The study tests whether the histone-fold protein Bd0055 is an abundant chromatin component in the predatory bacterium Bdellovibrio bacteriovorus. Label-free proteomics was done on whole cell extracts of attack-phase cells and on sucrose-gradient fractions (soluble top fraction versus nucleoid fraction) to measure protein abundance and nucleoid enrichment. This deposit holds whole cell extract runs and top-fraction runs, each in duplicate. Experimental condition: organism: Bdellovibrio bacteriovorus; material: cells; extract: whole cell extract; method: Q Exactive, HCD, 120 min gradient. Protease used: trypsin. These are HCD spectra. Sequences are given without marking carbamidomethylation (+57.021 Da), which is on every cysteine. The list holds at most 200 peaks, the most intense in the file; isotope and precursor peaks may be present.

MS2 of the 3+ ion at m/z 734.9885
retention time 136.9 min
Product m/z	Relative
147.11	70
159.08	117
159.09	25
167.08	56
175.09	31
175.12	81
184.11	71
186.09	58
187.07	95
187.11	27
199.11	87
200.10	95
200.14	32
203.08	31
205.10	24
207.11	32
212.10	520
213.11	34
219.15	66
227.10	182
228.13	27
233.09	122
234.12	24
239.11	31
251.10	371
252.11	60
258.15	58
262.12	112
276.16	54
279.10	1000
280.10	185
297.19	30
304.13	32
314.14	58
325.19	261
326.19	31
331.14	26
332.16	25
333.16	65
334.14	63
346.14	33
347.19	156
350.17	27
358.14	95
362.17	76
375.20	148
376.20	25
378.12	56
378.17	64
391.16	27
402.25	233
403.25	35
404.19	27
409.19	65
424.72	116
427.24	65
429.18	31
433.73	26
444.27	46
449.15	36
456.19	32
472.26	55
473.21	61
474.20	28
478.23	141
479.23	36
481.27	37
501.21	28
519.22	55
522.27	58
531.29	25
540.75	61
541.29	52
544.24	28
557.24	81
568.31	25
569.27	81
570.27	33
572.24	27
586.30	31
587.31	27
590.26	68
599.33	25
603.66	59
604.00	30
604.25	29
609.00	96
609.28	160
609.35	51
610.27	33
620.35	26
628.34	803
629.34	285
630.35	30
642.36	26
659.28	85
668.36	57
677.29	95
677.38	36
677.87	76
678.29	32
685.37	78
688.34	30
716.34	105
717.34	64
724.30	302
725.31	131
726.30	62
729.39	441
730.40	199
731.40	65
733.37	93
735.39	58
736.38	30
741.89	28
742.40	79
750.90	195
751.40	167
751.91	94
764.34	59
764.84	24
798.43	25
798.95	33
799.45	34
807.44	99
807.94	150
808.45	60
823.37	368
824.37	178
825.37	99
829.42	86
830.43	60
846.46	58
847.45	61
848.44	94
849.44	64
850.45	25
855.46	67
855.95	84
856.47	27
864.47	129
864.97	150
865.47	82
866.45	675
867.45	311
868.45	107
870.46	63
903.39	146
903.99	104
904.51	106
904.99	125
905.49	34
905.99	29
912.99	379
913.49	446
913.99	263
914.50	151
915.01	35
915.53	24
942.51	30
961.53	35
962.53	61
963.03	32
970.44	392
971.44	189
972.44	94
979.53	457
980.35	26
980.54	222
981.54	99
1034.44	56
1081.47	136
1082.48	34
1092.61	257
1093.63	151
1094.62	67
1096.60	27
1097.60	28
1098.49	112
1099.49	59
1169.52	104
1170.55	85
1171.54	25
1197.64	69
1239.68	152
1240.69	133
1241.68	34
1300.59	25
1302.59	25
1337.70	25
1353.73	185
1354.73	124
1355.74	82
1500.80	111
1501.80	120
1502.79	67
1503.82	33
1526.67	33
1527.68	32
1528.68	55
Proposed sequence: DAFGQASPEMAQFVDMMAEK
P(correct): 99%
Backbone bonds with an ion: 17 of 19
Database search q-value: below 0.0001
Precursor neutral mass: 2201.944 Da
Peak labels:
ion	m/z
y(1)	147.11
a(2)	159.08
b(2)	187.07
y(2)-18	258.15
y(2)	276.16
int(SPE)	314.14
int(MAQ)	331.14
int(FGQ)	333.16
b(3)	334.14
int(VDM)	346.14
y(3)	347.19
int(PEM)	358.14
int(FVD)	362.17
int(QFV)	375.20
int(QFV) isotope	376.20
int(DMM)	378.12
b(4)	391.16
int(AFGQ)	404.19
int(PEMA)	429.18
int(DMMA)	449.15
y(4)	478.23
y(4) isotope	479.23
b(5)-18	501.21
b(5)	519.22
y(9)-18(2+)	540.75
b(6)-18	572.24
b(6)	590.26
y(5)	609.28
y(5) isotope	610.27
b(7)-18	659.28
b(7)	677.29
b(7) isotope	678.29
y(6)	724.30
y(6) isotope	725.31
y(7)	823.37
y(7) isotope	824.37
y(7) 2nd isotope	825.37
b(9)	903.39
y(8)	970.44
y(8) isotope	971.44
y(8) 2nd isotope	972.44
b(10)	1034.44
y(9)-17	1081.47
y(9)-17 isotope	1082.48
y(9)	1098.49
y(9) isotope	1099.49
y(10)	1169.52
y(11)	1300.59
y(13)	1526.67
y(13) isotope	1527.68
y(13) 2nd isotope	1528.68
Probably co-isolated: YDVPNLFNFLLHTPEGGLR (3+, m/z 734.72): y(1) 175.12, b(2) 279.10, b(3) 378.17, y(4) 402.25, y(5) 531.29, y(6) 628.34, y(7) 729.39, y(8) 866.45, y(9) 979.53, y(10) 1092.61, y(11) 1239.68, y(12) 1353.73, y(13) 1500.80